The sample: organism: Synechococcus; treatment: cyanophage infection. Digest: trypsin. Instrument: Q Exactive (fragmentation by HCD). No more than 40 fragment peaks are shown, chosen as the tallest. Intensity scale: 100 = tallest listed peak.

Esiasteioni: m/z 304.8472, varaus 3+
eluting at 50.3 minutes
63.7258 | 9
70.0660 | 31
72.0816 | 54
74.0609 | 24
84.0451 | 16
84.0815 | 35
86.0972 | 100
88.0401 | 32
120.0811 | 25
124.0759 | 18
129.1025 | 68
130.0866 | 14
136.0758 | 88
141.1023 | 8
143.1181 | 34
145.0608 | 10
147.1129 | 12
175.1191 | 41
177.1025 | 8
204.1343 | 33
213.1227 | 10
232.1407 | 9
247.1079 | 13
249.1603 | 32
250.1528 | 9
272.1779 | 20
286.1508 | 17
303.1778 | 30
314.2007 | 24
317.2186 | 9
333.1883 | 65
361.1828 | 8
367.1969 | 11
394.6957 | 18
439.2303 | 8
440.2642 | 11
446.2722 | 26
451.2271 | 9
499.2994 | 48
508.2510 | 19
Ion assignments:
ion	m/z
imm(P)	70.0660
imm(V)	72.0816
imm(Q-NH3)	84.0451
imm(K-NH3)	84.0815
imm(L/I)	86.0972
a1	88.0401
a2	145.0608
y1	175.1191
y4^2	250.1528
y2-NH3	286.1508
y2	303.1778
y5^2	314.2007
y4	499.2994
Interpretation: DGLKPVQR
Chance of being right: 0.98
PTMs: none; Molecular formula: C39H69N13O12; Monoisotopic mass: 911.5189 Da; Precursor error: +1.0 ppm; Intensity explained: 42%; Precursor neutral mass: 911.520 Da